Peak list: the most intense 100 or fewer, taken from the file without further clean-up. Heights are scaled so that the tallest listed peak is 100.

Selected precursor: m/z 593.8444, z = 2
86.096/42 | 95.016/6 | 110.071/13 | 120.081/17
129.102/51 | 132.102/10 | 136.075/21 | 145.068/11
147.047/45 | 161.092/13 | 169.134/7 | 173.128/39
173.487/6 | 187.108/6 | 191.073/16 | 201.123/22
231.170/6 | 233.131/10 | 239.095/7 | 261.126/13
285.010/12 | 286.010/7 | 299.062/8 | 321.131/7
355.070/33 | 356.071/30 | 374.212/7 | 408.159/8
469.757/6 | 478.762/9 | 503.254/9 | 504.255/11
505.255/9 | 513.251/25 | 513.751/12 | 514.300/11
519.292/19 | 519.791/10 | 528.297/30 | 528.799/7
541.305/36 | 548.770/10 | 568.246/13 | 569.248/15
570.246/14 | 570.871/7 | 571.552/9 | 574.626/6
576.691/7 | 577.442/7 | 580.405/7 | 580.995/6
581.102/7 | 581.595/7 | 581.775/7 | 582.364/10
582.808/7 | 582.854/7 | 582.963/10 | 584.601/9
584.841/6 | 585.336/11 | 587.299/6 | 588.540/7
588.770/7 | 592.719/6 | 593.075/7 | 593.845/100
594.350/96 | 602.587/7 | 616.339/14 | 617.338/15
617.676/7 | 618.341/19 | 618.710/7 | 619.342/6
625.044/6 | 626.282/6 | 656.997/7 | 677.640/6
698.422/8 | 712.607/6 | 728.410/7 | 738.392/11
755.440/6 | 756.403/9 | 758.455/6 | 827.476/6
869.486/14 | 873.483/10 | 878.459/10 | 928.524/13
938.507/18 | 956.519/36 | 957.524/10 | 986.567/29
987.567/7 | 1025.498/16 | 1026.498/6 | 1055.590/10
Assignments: 132.102 [y1]; 231.170 [y2]; 758.455 [y7]; 873.483 [y8]; 986.567 [y9]; 201.123 [b2]; 585.336 [b5]; 698.422 [b6]; 755.440 [b7]; 869.486 [b8]; 956.519 [b9]; 478.762 [b9++]; 1055.590 [b10]; 528.297 [b10++]; 938.507 [b9-H2O]; 469.757 [b9-H2O++]; 519.292 [b10-H2O++]; 173.128 [a2]; 928.524 [a9]; 584.841 [p-H2O++]; 593.845 [p++]; 86.096 [Imm-L/I]; 519.791 [b10-H2O++ isotope]; 528.799 [b10++ isotope]; 594.350 [p++ isotope]; 957.524 [b9 isotope]; 987.567 [y9 isotope]
ID: SLLDRLGNSVL, probability 99%
PTMs: none | Share of listed intensity explained: 41% | Bond coverage: 9 of 10 | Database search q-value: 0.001 | Taxon: Homo sapiens | Stretches of unproven order: S1-L2

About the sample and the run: In terms of species, the sample is from Homo sapiens. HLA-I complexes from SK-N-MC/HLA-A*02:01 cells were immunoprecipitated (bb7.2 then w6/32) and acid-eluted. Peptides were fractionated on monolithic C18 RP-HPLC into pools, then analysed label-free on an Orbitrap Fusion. A protease was not used on the sample before the peptides were measured. Instrument: Orbitrap Fusion, HCD.